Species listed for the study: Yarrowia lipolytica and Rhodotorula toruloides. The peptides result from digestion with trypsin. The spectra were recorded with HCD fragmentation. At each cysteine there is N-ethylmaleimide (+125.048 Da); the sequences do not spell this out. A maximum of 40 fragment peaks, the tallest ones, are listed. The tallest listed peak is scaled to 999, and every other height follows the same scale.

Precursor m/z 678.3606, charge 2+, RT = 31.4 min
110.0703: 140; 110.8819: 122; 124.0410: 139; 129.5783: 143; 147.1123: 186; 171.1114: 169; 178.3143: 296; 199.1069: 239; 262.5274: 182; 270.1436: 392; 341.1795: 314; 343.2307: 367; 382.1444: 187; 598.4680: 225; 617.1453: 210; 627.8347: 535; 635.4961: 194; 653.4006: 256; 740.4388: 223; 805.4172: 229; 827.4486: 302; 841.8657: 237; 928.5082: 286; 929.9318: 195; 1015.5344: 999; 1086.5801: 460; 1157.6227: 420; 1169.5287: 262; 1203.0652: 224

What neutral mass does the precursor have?
That works out to 1354.707 Da: (m/z − 1.00728) × 2.

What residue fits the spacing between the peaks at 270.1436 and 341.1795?
Subtraction gives 71.0359, which matches the residue mass of alanine (A) (71.0371).

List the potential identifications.
TPAASTSSPVNPVK (0.99)

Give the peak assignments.
1015.5344 y10, 627.8347 y13^2, 1086.5801 y11, 1157.6227 y12, 270.1436 b3, 343.2307 y3, 341.1795 b4, 827.4486 y8, 928.5082 y9, 653.4006 y6, 199.1069 b2, 740.4388 y7, 147.1123 y1, 171.1114 a2